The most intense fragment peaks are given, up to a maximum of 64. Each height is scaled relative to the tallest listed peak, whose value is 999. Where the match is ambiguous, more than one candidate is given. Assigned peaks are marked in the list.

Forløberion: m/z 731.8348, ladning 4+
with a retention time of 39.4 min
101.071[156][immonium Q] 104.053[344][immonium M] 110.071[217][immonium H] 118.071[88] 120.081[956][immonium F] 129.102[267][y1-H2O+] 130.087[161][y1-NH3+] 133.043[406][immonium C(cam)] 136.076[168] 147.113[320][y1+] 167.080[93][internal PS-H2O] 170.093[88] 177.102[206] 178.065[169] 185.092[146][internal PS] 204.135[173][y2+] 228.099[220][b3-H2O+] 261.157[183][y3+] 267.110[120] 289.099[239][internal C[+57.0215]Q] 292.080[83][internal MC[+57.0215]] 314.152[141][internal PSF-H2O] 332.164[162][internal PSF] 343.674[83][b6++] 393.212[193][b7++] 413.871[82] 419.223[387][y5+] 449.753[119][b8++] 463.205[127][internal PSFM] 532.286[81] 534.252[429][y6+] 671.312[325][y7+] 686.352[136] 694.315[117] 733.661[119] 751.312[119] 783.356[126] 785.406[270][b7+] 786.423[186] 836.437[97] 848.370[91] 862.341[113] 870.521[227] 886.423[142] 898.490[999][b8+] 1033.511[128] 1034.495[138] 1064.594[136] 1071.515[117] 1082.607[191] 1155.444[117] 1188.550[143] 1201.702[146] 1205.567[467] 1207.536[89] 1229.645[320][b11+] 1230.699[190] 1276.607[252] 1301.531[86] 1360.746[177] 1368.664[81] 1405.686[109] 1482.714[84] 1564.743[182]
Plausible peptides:
  GSTFHRVIPSFMC[+57.0215]QAGDFTNHN[+0.9840]GTGGK (90%)
PTMs: carbamidomethylation on C13 and deamidation on N22; Monoisotopic mass: 2923.3130 Da; Mass error: -1.0 ppm; Bonds covered: 10 of 26; Protein: Peptidyl-prolyl cis-trans isomerase F, mitochondrial (PPIF, P30405); Protein positions: 92-118; Organism: Homo sapiens

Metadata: Sample species: Homo sapiens. Digestion enzyme: trypsin. Ion dissociation was performed by HCD.